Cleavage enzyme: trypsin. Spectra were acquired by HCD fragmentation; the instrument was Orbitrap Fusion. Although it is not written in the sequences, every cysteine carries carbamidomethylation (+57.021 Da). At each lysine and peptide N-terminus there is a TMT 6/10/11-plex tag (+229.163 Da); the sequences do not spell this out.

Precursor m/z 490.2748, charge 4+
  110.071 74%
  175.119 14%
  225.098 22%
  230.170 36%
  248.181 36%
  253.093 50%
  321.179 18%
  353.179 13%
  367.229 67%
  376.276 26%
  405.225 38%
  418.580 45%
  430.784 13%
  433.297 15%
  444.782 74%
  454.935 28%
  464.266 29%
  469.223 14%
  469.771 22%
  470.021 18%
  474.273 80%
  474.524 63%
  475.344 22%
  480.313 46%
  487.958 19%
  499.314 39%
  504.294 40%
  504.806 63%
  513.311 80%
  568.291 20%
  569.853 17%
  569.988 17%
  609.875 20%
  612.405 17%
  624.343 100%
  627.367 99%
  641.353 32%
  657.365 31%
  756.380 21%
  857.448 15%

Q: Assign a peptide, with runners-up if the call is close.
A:
* TKAEHLDHVM[Oxidation]FR: 0.99

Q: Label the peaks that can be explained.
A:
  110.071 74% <H immonium>
  175.119 14% <y1>
  225.098 22% <unassigned>
  230.170 36% <cleaved tag>
  248.181 36% <unassigned>
  253.093 50% <unassigned>
  321.179 18% <y5-CH4SO(2+)>
  353.179 13% <y5(2+)>
  367.229 67% <unassigned>
  376.276 26% <unassigned>
  405.225 38% <y3-CH4SO>
  418.580 45% <b7(3+)>
  430.784 13% <unassigned>
  433.297 15% <unassigned>
  444.782 74% <b4(2+)>
  454.935 28% <unassigned>
  464.266 29% <b8(3+)>
  469.223 14% <y3>
  469.771 22% <unassigned>
  470.021 18% <unassigned>
  474.273 80% <parent-CH4SO(4+)>
  474.524 63% <parent-CH4SO(4+)+i>
  475.344 22% <unassigned>
  480.313 46% <unassigned>
  487.958 19% <unassigned>
  499.314 39% <unassigned>
  504.294 40% <y4-CH4SO>
  504.806 63% <unassigned>
  513.311 80% <b5(2+)>
  568.291 20% <y4>
  569.853 17% <b6(2+)>
  569.988 17% <unassigned>
  609.875 20% <unassigned>
  612.405 17% <unassigned>
  624.343 100% <unassigned>
  627.367 99% <b7(2+)>
  641.353 32% <y5-CH4SO>
  657.365 31% <unassigned>
  756.380 21% <y6-CH4SO>
  857.448 15% <unassigned>

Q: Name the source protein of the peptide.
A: Phosphoacetylglucosamine mutase (PGM3, O95394), residues 30 to 41.

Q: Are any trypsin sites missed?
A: 1 left uncut: after K2.

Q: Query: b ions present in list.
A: b4, b5, b6, b7 and b8.

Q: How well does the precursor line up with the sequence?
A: +4.7 ppm, based on a calculated m/z of 490.2725.